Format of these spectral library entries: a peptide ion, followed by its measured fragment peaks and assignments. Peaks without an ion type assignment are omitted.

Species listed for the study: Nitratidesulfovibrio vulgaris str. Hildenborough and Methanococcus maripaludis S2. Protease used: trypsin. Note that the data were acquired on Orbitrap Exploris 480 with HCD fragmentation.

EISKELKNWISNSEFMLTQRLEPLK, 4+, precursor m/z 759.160
- [120.081, 7] "immonium F"
- [129.102, 44] "y1-H2O"
- [130.086, 6] "y1-NH3"
- [147.113, 17] "y1"
- [159.092, 10] "immonium W"
- [173.129, 9] "int. IS-CO"
- [201.124, 9] "int. IS"
- [215.140, 39] "a2"
- [243.134, 8] "b2"
- [357.251, 24] "y3"
- [542.311, 7] "int. LKNW"
- [682.375, 7] "b6-H2O"
- [688.397, 9] "y11(2+)"
- [700.391, 8] "b6"
- [744.401, 7] "y12-NH3(2+)"
- [754.658, 20] "prec-H2O(4+)"
- [754.907, 36] "prec-NH3(4+)"
- [755.157, 33] "prec-NH3(4+) iso1"
- [796.430, 12] "y13(2+)"
- [844.448, 7] "y14-H2O(2+)"
- [853.460, 15] "y14(2+)"
- [888.460, 7] "y15-NH3(2+)"
- [896.968, 100] "y15(2+)"
- [925.503, 6] "b8-NH3"
- [931.173, 12] "y23(3+)"
- [931.503, 24] "y23(3+) iso1"
- [953.506, 52] "y16(2+)"
- [984.583, 8] "y8"
- [1046.562, 8] "y17(2+)"
- [1103.581, 7] "y18(2+)"
- [1228.710, 5] "y10"
P(correct): 99%

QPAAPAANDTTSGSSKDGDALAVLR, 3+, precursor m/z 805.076
- [169.098, 6] "int. PA"
- [175.120, 9] "y1"
- [208.109, 7] "b2-H2O"
- [280.130, 6] "b3-NH3"
- [350.185, 7] "b4-H2O"
- [351.167, 12] "b4-NH3"
- [642.430, 10] "y6"
- [688.364, 5] "y14(2+)"
- [789.416, 9] "y16(2+)"
- [799.073, 100] "prec-H2O(3+)"
- [814.484, 10] "y8"
- [846.930, 5] "y17(2+)"
- [903.949, 13] "y18(2+)"
- [929.510, 13] "y9"
- [939.468, 24] "y19(2+)"
- [974.986, 12] "y20(2+)"
- [1014.506, 6] "y21-H2O(2+)"
- [1015.004, 9] "y21-NH3(2+)"
- [1023.515, 89] "y21(2+)"
- [1059.033, 6] "y22(2+)"
- [1094.558, 11] "y23(2+)"
- [1144.635, 5] "y11"
- [1288.688, 5] "y13"
- [1375.725, 4] "y14"
P(correct): 99%

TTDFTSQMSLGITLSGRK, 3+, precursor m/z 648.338
- [129.103, 44] "y1-H2O"
- [130.087, 55] "y1-NH3"
- [172.109, 29] "y3-NH3(2+)"
- [175.107, 68] "a2"
- [185.093, 30] "b2-H2O"
- [203.104, 52] "b2"
- [300.121, 27] "b3-H2O"
- [318.131, 37] "b3"
- [447.270, 34] "y4"
- [560.357, 33] "y5"
- [661.404, 78] "y6"
- [689.383, 79] "y13(2+)"
- [739.908, 80] "y14(2+)"
- [813.437, 51] "y15(2+)"
- [831.510, 100] "y8"
- [870.958, 97] "y16(2+)"
- [1031.625, 64] "y10"
P(correct): 99%